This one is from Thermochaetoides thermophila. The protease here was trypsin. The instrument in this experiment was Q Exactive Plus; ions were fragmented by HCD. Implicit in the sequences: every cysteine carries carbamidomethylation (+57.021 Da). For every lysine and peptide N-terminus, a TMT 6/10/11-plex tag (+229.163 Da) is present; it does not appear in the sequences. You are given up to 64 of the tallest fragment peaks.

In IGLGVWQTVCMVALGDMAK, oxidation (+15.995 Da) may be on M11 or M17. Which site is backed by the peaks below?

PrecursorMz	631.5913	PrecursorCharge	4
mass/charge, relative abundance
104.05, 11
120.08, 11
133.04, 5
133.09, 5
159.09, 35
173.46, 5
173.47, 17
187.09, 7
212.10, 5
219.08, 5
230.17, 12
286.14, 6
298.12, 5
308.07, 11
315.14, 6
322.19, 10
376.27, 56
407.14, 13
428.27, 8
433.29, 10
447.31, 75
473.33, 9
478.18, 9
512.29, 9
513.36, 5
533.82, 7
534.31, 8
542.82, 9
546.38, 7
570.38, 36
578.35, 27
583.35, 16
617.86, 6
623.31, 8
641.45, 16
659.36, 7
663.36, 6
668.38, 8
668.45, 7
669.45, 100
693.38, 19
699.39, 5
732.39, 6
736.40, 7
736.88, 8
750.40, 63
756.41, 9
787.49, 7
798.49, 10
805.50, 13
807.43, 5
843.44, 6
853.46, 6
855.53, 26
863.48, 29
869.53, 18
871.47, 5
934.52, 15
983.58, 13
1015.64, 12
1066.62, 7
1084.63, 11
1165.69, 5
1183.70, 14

The assignment to M11 agrees with y3 at 578.35, y5 at 750.40 and y6 at 863.48, while the assignment to M17 does not. Site assignment: M11 (IGLGVWQTVCM[+15.9949]VALGDMAK).

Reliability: 0.99
Explained peaks: 376.27 y1, 447.31 y2, 578.35 y3, 693.38 y4, 750.40 y5, 863.48 y6, 934.52 y7, 513.36 b3, 570.38 b4, 669.45 b5, 855.53 b6, 983.58 b7, 1084.63 b8, 1183.70 b9, 732.39 y5-H2O, 1066.62 b8-H2O, 1165.69 b9-H2O, 641.45 a5, 286.14 internal-LGD, 308.07 internal-CM[+15.9949], 315.14 internal-WQ, 407.14 internal-VCM[+15.9949], 478.18 internal-CM[+15.9949]VA, 104.05 imm. M, 133.04 imm. C(cam), 159.09 imm. W, 230.17 intact tag